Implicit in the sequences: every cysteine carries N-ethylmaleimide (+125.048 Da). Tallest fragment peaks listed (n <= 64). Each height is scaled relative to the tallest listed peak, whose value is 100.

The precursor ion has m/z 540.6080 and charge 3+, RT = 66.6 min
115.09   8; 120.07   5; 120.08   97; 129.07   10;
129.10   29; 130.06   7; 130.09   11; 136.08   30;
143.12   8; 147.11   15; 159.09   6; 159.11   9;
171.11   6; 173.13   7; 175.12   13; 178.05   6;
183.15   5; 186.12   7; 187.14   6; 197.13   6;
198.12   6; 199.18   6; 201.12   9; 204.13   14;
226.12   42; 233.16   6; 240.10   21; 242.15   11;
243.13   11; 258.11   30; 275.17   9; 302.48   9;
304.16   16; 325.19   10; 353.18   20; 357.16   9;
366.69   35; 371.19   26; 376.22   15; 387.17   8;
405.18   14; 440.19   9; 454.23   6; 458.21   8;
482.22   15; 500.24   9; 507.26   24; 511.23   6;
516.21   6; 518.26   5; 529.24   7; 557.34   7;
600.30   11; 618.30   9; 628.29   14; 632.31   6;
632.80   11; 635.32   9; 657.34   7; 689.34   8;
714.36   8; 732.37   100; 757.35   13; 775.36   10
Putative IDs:
* EQIEQFIPQMTAGK, 0.99
Mods: none; Elemental formula: C71H114N18O23S; Error: -0.2 ppm; Explained intensity: 73%; Bond coverage: 11 of 13; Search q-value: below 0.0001; Protein: Long-chain specific acyl-CoA dehydrogenase, mitochondrial (Acadl, P15650); Location: 152-165; Protein's organism: Rattus norvegicus; Observed mass: 1618.802 Da; Order taken from the database: E1-Q2, E4-Q5
Fragment assignments: 120.08 imm. F | 129.07 int(AG) | 129.10 y1-H2O | 130.09 y1-NH3 | 147.11 y1 | 186.12 y2-H2O | 198.12 int(PQ-CO) | 204.13 y2 | 226.12 int(PQ) | 240.10 b2-H2O | 242.15 int(QI) | 243.13 int(IE) | 258.11 b2 | 275.17 y3 | 353.18 b3-H2O | 357.16 int(PQM) | 366.69 y7²⁺ | 371.19 b3 | 376.22 y4 | 387.17 int(EQF-H2O) | 405.18 int(EQF) | 458.21 int(PQMT) | 482.22 b4-H2O | 507.26 y5 | 518.26 int(IEQF) | 529.24 int(PQMTA) | 600.30 a5 | 618.30 y6-NH3 | 628.29 b5 | 635.32 y6 | 714.36 y7-H2O | 732.37 y7 | 757.35 b6-H2O | 775.36 b6

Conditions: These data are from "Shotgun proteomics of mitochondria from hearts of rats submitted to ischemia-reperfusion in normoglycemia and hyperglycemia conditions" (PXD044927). The sample originates from Rattus norvegicus. Mitochondria isolated from perfused hearts; proteins briefly run into SDS-PAGE, single band excised, trypsin digested; label-free LC-MS/MS on Q Exactive HF. The protein sample was treated with trypsin for digestion. Instrument: Q Exactive HF.